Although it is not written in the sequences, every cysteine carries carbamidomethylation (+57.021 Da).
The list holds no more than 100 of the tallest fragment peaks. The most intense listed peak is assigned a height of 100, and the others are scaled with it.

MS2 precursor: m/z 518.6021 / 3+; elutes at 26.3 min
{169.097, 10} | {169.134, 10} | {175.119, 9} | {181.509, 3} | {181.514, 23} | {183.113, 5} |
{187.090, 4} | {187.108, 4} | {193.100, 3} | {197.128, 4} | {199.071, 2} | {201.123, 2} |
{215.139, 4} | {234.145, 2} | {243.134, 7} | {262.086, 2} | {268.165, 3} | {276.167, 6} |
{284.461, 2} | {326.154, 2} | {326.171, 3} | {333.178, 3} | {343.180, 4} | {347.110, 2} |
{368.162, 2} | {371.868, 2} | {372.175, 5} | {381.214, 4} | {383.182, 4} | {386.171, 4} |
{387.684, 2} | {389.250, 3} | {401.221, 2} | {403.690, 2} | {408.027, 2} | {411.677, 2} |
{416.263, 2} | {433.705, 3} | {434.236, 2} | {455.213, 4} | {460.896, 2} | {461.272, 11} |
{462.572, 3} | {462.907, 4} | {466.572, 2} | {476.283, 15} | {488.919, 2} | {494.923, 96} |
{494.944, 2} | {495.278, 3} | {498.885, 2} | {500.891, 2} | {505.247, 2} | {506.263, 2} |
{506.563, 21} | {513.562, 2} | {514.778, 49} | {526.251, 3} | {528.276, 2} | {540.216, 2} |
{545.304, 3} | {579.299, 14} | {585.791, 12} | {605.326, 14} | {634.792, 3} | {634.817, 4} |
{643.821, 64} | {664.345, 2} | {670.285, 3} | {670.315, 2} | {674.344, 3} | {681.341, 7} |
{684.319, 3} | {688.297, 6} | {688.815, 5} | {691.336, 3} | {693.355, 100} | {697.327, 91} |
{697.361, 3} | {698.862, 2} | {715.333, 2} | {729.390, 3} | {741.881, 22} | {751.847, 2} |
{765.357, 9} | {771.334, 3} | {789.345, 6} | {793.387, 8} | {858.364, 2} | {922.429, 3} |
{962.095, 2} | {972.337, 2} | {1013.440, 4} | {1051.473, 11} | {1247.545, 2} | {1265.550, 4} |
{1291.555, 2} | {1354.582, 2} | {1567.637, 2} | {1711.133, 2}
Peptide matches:
1. APVEEPRTEEQIR (very strong, 99%)
Formula: C65H108N20O24; Precursor mass error: -0.0 ppm; Cleavages seen: 9 of 12; Organism: Chlamydomonas reinhardtii; Neutral mass: 1552.784 Da
Ion assignments:
ion	m/z
b2	169.10
y1	175.12
b3	268.17
internal-PVE	326.17
y3	416.26
internal-PVEE	455.21
y11+++	462.57
y11+++ isotope	462.91
y12+++	494.92
b9++	505.25
y8-NH3++	506.26
y8++	514.78
b5	526.25
y4-NH3	528.28
y4	545.30
y9++	579.30
y10-H2O++	634.82
y10++	643.82
y5	674.34
b12-H2O++	681.34
y11++	693.36
y12++	741.88

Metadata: Species of origin: Chlamydomonas reinhardtii. Recorded for this sample: strain: CC-4422 (dhc1b-3, mt+); genotype: dhc1b-3 temperature-sensitive dynein-2 heavy chain mutant; material: cilia; treatment: 34 °C for 10 hours, in situ DSSO cross-linking; medium: Tris-acetate-phosphate (TAP); extract: DSSO cross-linked peptides, size exclusion chromatography fraction; fraction: SEC B12. Digested with trypsin. The measurements were made on Orbitrap Eclipse.